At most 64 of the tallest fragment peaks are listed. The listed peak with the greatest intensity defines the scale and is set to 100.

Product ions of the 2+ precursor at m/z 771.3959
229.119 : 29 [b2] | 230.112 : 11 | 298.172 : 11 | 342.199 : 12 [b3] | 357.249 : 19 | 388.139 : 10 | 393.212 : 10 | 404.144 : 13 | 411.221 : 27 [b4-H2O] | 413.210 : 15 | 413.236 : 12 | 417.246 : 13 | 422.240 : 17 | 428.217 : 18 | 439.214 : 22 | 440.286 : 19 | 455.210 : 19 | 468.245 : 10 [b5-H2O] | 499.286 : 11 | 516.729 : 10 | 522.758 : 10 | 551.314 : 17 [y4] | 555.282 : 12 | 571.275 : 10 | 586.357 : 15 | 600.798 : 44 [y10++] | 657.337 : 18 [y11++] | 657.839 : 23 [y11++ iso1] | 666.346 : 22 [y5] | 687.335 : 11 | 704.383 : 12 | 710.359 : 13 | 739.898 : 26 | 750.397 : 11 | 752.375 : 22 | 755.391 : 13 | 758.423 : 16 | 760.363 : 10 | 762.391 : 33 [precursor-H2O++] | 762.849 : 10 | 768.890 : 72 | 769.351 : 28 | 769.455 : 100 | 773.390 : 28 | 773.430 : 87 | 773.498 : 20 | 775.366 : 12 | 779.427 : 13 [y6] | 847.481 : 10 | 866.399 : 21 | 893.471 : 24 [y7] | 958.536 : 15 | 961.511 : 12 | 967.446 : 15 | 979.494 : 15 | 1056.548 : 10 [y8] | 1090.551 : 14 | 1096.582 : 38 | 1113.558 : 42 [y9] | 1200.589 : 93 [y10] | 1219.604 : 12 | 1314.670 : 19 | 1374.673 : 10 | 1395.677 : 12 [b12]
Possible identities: {"EVLSGYNIDKFEK": "99%"}
Modifications: none
Precursor mass error: -0.0 ppm
Matched intensity: 31%
Bonds covered: 9 of 12
Observed mass: 1540.777 Da
Probably co-isolated: YGVEENNFGTAPLK, 2+, precursor 769.88. Ions: 357.249 -> y3; 586.357 -> y6; 961.511 -> y9; 1090.551 -> y10

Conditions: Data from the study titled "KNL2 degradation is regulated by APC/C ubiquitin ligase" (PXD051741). Species sampled: Arabidopsis thaliana. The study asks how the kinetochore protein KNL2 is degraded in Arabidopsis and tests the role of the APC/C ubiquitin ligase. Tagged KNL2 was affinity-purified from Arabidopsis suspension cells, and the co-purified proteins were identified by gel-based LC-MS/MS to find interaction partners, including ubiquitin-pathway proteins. Experimental condition: extract: IgG bead affinity purification, in-gel tryptic digest. The digestion used trypsin. For these measurements the instrument was maXis.